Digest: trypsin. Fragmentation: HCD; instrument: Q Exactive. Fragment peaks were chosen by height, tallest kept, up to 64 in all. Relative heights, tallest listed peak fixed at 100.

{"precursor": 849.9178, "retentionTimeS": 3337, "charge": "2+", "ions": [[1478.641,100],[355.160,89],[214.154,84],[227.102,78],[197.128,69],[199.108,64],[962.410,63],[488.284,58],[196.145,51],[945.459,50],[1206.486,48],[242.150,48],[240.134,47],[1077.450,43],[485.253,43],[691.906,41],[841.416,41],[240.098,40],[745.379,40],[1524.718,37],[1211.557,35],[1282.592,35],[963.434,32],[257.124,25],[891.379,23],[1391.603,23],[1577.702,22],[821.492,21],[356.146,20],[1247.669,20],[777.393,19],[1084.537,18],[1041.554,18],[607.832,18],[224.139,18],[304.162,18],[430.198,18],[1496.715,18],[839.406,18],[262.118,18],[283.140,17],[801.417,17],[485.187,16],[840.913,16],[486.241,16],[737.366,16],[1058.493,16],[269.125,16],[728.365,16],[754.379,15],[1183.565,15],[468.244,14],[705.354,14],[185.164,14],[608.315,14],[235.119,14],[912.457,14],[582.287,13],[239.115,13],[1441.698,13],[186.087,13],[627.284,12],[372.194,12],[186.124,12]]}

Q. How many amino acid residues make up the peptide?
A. A total of 14 residues.

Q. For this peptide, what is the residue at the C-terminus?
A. The residue is arginine (R).

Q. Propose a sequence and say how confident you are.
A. PEEELRAEQEAIER
Estimated confidence: very high

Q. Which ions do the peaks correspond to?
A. 227.10 [b2] | 199.11 [a2] | 488.28 [y4] | 945.46 [y8] | 841.42 [precursor-17^2] | 745.38 [y6] | 1524.72 [b13] | 1211.56 [b10] | 1282.59 [b11] | 356.15 [b3] | 1084.54 [y9-17] | 607.83 [y10^2] | 304.16 [y2] | 1496.72 [a13] | 485.19 [b4] | 840.91 [precursor-18^2] | 728.37 [y6-17] | 754.38 [b6] | 1183.57 [a10]